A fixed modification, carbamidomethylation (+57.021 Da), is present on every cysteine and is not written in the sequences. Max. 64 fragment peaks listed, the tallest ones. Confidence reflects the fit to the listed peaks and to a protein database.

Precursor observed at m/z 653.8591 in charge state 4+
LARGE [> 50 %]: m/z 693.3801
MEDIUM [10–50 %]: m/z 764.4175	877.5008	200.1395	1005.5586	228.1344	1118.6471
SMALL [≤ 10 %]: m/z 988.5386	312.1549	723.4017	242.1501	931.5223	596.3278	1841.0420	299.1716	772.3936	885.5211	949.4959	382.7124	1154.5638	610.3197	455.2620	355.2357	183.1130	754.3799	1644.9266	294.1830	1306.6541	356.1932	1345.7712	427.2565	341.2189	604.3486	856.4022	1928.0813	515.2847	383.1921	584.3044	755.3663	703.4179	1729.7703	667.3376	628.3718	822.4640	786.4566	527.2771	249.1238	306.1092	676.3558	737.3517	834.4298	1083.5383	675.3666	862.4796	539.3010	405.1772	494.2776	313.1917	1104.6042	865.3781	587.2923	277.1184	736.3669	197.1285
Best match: NIAGVETSPVDALNLLQLAPGGHLGR
Match confidence: 99%
Monoisotopic mass: 2611.4082 Da
Mass error: -0.3 ppm
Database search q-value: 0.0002
Residues whose order the peaks leave open: N1-I2, P9-V10, N14-L15, G22-R26
Peak annotations:
int PV 197.1285
a2 200.1395
b2 228.1344
int LQ 242.1501
b3 299.1716
int PVD 312.1549
int LNL 341.2189
int LLQ 355.2357
b4 356.1932
y8²⁺ 382.7124
int PVDA 383.1921
b5 455.2620
y5 539.3010
b6 584.3044
y6 596.3278
int PVDALN 610.3197
b7-H2O 667.3376
y7-NH3 676.3558
y7 693.3801
b8-H2O 754.3799
y8 764.4175
y9 877.5008
y10-NH3 988.5386
y10 1005.5586
b11 1083.5383
y11 1118.6471
b12 1154.5638
y13 1345.7712
y16 1644.9266
y18 1841.0420
y19 1928.0813

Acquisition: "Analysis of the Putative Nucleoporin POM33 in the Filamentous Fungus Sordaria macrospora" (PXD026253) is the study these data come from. Source organism: Sordaria macrospora. Experimental condition: material: mycelium; medium: biomalt maize medium (BMM), liquid; time: 3 days growth; extract: anti-TagRFP-T pulldown, in-gel tryptic digest. The protease used was trypsin. Acquisition instrument: Q Exactive HF. Fragments with a clear isotope pattern were recalculated as singly charged ions.